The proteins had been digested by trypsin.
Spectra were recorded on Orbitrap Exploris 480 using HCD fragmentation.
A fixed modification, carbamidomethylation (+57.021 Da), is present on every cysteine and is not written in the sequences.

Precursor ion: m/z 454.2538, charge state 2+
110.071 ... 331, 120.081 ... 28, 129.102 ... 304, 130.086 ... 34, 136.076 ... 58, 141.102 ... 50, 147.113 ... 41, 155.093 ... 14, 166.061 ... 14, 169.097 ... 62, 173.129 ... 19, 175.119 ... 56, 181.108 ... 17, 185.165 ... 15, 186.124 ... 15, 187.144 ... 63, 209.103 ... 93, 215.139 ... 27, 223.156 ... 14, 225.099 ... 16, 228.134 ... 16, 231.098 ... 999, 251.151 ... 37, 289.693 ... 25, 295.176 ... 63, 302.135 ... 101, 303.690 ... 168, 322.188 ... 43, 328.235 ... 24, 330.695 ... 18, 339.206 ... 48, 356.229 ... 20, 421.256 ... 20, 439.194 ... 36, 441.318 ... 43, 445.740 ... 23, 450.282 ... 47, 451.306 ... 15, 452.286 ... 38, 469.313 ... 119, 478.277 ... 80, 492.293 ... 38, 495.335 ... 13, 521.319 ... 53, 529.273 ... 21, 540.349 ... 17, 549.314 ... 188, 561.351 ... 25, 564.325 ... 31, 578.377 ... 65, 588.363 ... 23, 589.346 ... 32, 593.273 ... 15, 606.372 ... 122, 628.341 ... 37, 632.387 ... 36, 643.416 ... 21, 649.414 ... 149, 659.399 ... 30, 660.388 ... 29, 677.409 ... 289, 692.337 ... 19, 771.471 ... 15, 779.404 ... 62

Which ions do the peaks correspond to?
y2 at 231.098; y3 at 302.135; y4 at 439.194; y8 at 779.404; b2 at 186.124; b4 at 356.229; b5 at 469.313; b6 at 606.372; b6(2+) at 303.690; b7 at 677.409; b7(2+) at 339.206; b2-NH3 at 169.097; b5-H2O at 451.306; b5-NH3 at 452.286; b6-H2O at 588.363; b6-NH3 at 589.346; b6-NH3(2+) at 295.176; b7-H2O at 659.399; b7-NH3 at 660.388; b7-NH3(2+) at 330.695; a4 at 328.235; a5 at 441.318; a6 at 578.377; a7 at 649.414; p-NH3(2+) at 445.740; int. HA-CO at 181.108; int. HA at 209.103; int. LH-CO at 223.156; int. GGL at 228.134; int. LH at 251.151; int. LHA at 322.188; int. GLLH at 421.256; imm(H) at 110.071

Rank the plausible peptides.
KGGLLHAPD
Match probability: 99%

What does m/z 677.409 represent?
Ion: b7. m/z: 677.409. Corresponds to the first 7 residues (KGGLLHA), charge 1+.

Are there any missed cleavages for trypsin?
1: after K1.